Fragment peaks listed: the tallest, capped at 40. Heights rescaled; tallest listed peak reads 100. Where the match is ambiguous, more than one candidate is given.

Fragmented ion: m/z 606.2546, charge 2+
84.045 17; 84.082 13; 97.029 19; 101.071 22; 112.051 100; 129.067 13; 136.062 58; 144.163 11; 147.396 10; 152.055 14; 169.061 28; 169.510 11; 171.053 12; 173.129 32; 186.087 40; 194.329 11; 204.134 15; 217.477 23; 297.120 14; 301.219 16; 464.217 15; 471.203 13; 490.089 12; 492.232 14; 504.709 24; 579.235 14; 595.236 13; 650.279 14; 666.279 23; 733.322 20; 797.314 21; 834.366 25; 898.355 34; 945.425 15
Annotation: 204.134 is y2, 464.217 is y4, 650.279 is y6, 797.314 is y7, 898.355 is y8, 186.087 is b2, 733.322 is y7-CH4SO, 834.366 is y8-CH4SO, 504.709 is y9-H2O++, 169.061 is b2-NH3, 297.120 is b3-NH3, 84.045 is immonium E-H2O, 84.082 is immonium K-NH3, 101.071 is immonium Q
Proposed peptide: GQQTM[Oxidation]ADEMGK
Confidence: medium, 80%
Close rivals: GQQTMADEM[Oxidation]GK - very low, 20%
Protein: Pyruvate, phosphate dikinase (ppdK, D8DWY7)

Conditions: The biological source of the sample is Segatella baroniae B14. Experimental condition: strain: B14; material: cells; medium: M2-B. Protease used: trypsin. The spectra come from Q Exactive HF, and fragmentation was by HCD.